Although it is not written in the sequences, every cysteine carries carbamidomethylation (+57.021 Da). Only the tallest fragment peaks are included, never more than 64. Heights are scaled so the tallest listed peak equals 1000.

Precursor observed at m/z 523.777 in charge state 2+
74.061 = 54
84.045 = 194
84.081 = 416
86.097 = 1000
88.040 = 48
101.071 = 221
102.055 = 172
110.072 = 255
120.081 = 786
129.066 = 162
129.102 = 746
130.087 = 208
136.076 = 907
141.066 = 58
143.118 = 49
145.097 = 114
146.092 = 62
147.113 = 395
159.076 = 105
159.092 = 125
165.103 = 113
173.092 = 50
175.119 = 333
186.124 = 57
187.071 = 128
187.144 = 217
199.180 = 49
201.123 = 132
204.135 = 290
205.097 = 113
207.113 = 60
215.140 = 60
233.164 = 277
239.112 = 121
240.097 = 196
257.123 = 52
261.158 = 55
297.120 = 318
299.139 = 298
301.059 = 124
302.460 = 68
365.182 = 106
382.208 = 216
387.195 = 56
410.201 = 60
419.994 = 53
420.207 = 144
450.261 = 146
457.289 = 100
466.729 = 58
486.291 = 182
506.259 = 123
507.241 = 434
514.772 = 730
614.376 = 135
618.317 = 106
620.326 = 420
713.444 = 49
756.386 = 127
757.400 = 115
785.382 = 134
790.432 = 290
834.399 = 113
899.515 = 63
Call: QQGLLSSEGK
Match probability: 99%
Also possible: -
PTMs: none; Monoisotopic mass: 1045.5404 Da; Bonds covered: 6 of 9; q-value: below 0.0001; Species: Nasonia vitripennis; Observed mass: 1045.539 Da; Order not shown by the fragments: G3-L4, S7-E8
Ion assignments:
74.061 = 54 "?"
84.045 = 194 "imm. E-H2O"
84.081 = 416 "imm. K-NH3"
86.097 = 1000 "imm. L/I"
88.040 = 48 "?"
101.071 = 221 "a1+"
102.055 = 172 "imm. E"
110.072 = 255 "?"
120.081 = 786 "?"
129.066 = 162 "?"
129.102 = 746 "y1-H2O+"
130.087 = 208 "y1-NH3+"
136.076 = 907 "?"
141.066 = 58 "?"
143.118 = 49 "?"
145.097 = 114 "?"
146.092 = 62 "?"
147.113 = 395 "y1+"
159.076 = 105 "?"
159.092 = 125 "?"
165.103 = 113 "?"
173.092 = 50 "?"
175.119 = 333 "?"
186.124 = 57 "y2-H2O+"
187.071 = 128 "?"
187.144 = 217 "?"
199.180 = 49 "?"
201.123 = 132 "?"
204.135 = 290 "y2+"
205.097 = 113 "?"
207.113 = 60 "?"
215.140 = 60 "?"
233.164 = 277 "?"
239.112 = 121 "b2-H2O+"
240.097 = 196 "b2-NH3+"
257.123 = 52 "b2+"
261.158 = 55 "?"
297.120 = 318 "b3-NH3+"
299.139 = 298 "?"
301.059 = 124 "?"
302.460 = 68 "?"
365.182 = 106 "?"
382.208 = 216 "?"
387.195 = 56 "?"
410.201 = 60 "b4-NH3+"
419.994 = 53 "?"
420.207 = 144 "y4+"
450.261 = 146 "?"
457.289 = 100 "?"
466.729 = 58 "?"
486.291 = 182 "?"
506.259 = 123 "?"
507.241 = 434 "y5+"
514.772 = 730 "prec-H2O++"
614.376 = 135 "?"
618.317 = 106 "?"
620.326 = 420 "y6+"
713.444 = 49 "?"
756.386 = 127 "?"
757.400 = 115 "?"
785.382 = 134 "?"
790.432 = 290 "y8+"
834.399 = 113 "?"
899.515 = 63 "?"

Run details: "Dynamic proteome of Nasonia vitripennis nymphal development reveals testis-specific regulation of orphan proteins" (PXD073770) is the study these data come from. Source species: Nasonia vitripennis. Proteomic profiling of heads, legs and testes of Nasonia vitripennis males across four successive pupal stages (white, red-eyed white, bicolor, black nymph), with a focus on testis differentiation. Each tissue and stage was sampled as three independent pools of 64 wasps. enzyme=trypsin. Instrument | Q Exactive HF.